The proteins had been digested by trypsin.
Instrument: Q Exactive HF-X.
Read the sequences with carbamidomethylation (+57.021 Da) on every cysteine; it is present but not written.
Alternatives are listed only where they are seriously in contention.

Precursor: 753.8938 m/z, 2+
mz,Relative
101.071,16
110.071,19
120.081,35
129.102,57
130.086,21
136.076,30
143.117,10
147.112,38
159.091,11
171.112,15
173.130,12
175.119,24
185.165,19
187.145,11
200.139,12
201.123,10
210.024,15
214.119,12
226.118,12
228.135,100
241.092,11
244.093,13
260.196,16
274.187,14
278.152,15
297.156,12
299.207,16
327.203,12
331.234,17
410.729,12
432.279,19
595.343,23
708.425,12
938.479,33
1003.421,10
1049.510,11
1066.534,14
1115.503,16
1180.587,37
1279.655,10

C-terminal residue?
Lysine, written K.

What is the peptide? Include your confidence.
1) GGLVNQDDLYTALK (prob. 99%)

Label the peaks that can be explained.
147.112 y1; 260.196 y2; 331.234 y3; 432.279 y4; 595.343 y5; 708.425 y6; 938.479 y8; 1066.534 y9; 1180.587 y10; 1279.655 y11; 228.135 b3; 327.203 b4; 129.102 y1-H2O; 130.086 y1-NH3; 1049.510 y9-NH3; 200.139 a3; 299.207 a4; 143.117 int. GL-CO; 171.112 int. GL; 214.119 int. VN; 244.093 int. QD; 101.071 imm Q; 136.076 imm Y

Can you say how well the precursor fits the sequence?
The error is +0.3 ppm, given a calculated m/z of 753.8936.

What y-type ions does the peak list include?
y1, y2, y3, y4, y5, y6, y8, y9, y10 and y11.

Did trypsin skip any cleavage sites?
No missed sites.

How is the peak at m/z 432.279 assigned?
Ion y4 is the peak at m/z 432.279: the last 4 residues (TALK), charge 1+.